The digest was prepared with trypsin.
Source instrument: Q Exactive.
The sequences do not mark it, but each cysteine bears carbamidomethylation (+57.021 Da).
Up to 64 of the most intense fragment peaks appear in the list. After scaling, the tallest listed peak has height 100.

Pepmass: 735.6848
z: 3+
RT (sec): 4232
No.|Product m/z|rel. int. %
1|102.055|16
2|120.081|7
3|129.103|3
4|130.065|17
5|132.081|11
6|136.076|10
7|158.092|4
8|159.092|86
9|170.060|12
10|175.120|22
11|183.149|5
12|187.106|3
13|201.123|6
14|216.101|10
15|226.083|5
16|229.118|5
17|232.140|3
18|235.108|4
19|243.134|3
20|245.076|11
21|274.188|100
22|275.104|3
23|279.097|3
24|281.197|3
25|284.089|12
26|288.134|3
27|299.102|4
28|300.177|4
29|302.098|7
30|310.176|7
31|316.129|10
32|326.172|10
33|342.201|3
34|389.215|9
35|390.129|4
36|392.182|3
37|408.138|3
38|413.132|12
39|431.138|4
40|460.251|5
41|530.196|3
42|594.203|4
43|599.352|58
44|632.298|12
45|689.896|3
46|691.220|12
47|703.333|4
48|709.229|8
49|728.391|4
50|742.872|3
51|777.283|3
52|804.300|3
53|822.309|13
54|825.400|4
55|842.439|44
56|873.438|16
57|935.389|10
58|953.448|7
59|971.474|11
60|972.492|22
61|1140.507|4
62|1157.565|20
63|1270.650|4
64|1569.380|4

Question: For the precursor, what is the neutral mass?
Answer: 2204.033 Da, which is the difference m/z − 1.00728 multiplied by 3.

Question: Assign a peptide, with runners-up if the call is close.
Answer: EGDEYDILIWENEPIDVR
Estimated probability: 99%

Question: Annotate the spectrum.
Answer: 274.188 is y2; 159.092 is immonium W; 599.352 is y5; 842.439 is y7; 175.120 is y1; 1157.565 is y9; 102.055 is a1; 822.309 is b7; 413.132 is b4-H2O; 691.220 is b6-H2O; 284.089 is b3-H2O; 971.474 is y8; 245.076 is int DE; 316.129 is int WE; 326.172 is int PID; 935.389 is b8; 136.076 is immonium Y; 389.215 is y3; 709.229 is b6; 302.098 is b3; 201.123 is int DI-CO; 229.118 is int DI; 300.177 is y5^2; 728.391 is y6; 390.129 is int DEY-H2O; 158.092 is y1-NH3; 431.138 is b4; 1270.650 is y10; 594.203 is b5; 825.400 is y7-NH3; 288.134 is int WE-CO; 804.300 is b7-H2O; 279.097 is int YD; 408.138 is int DEY; 392.182 is int YDI; 342.201 is int DIL
Probably mixed in: STCM(+15.99)PVMGVAAIVGLAGDVEGR/3 at m/z 736.03, with 232.140 is y2; 460.251 is y4; 632.298 is y6; 703.333 is y7; 873.438 is y9